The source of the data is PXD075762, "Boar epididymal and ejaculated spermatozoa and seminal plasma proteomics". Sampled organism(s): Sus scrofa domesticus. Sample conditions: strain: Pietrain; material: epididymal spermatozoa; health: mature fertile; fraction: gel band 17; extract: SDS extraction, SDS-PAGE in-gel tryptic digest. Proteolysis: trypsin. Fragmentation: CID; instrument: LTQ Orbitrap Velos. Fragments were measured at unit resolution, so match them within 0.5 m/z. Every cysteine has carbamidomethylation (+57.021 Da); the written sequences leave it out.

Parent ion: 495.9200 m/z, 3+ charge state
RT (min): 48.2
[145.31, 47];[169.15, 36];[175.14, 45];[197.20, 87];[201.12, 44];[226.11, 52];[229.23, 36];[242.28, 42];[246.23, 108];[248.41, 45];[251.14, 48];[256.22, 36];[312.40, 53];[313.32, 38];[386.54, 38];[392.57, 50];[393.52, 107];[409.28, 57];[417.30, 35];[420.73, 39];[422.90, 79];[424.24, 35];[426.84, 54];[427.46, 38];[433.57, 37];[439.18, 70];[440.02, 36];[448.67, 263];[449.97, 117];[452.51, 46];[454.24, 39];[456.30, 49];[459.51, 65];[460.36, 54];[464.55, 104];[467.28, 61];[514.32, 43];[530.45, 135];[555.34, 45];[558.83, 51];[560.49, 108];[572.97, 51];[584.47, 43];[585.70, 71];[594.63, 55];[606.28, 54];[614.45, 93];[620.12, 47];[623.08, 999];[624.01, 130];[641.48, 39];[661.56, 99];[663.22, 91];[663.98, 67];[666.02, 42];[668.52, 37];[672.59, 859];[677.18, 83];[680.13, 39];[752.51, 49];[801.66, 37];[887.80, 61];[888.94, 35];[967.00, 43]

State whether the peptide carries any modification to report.
Modifications to report: none.

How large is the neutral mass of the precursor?
The calculation (m/z − 1.00728) × 3 returns 1484.738 Da.

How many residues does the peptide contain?
The peptide has 14 residues.

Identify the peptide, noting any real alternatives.
AAVGQGDFSLLDHR
Probability: 0.99

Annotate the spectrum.
448.67 (y12^3), 464.55 (b10-18^2), 530.45 (y9^2 or b11^2), 623.08 (y11^2), 663.22 (y12-18^2), 672.59 (y12^2)

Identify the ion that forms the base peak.
The ion y11^2 gives the peak at m/z 623.08; it corresponds to the last 11 residues (GQGDFSLLDHR), charge 2+.

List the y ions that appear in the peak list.
y11 and y12.

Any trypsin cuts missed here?
It has none.

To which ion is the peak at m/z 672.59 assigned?
m/z 672.59, ion y12^2, the last 12 residues (VGQGDFSLLDHR), charge 2+.